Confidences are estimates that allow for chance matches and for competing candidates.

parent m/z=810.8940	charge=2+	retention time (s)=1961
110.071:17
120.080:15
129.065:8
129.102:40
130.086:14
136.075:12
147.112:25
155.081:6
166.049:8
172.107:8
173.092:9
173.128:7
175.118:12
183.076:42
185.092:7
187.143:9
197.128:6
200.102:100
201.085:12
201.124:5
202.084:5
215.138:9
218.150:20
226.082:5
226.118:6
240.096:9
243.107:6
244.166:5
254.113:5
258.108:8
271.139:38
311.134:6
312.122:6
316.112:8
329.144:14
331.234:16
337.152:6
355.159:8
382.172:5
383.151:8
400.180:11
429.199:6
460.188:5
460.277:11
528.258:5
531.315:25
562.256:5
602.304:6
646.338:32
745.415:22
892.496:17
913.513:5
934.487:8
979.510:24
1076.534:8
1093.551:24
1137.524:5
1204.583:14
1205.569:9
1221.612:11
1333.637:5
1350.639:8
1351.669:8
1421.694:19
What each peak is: 120.080 (imm(F)) | 129.102 (y1-H2O) | 130.086 (y1-NH3) | 147.112 (y1) | 172.107 (a2) | 173.092 (internal-AE-CO) | 183.076 (b2-NH3) | 200.102 (b2) | 201.085 (internal-AE) | 201.124 (y2-NH3) | 202.084 (internal-NS) | 218.150 (y2) | 240.096 (internal-EQ-H2O) | 243.107 (internal-QN) | 254.113 (b3-NH3) | 258.108 (internal-EQ) | 271.139 (b3) | 311.134 (internal-QAE-H2O) | 316.112 (internal-DAE) | 329.144 (internal-QAE) | 331.234 (y3) | 382.172 (b4-H2O) | 383.151 (b4-NH3) | 400.180 (b4) | 429.199 (internal-DAEL) | 460.277 (y4) | 531.315 (y5) | 602.304 (y11-H2O++) | 646.338 (y6) | 745.415 (y7) | 979.510 (y9) | 1076.534 (y10-NH3) | 1093.551 (y10) | 1204.583 (y11-NH3) | 1221.612 (y11) | 1333.637 (y12-NH3) | 1350.639 (y12) | 1421.694 (y13)
First choice: AQAEQNSFVDAELAK (confidence 99%)
Elemental formula: C69H109N19O26 | Calculated monoisotopic mass: 1619.7791 Da | Error: -3.5 ppm | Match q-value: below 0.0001 | Measured neutral mass: 1619.773 Da | Order not fixed by the main ion series: A1-Q2, S7-F8

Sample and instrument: Proteins were subjected to digestion with trypsin. For these measurements the instrument was Orbitrap Exploris 480 and fragmentation was done by HCD.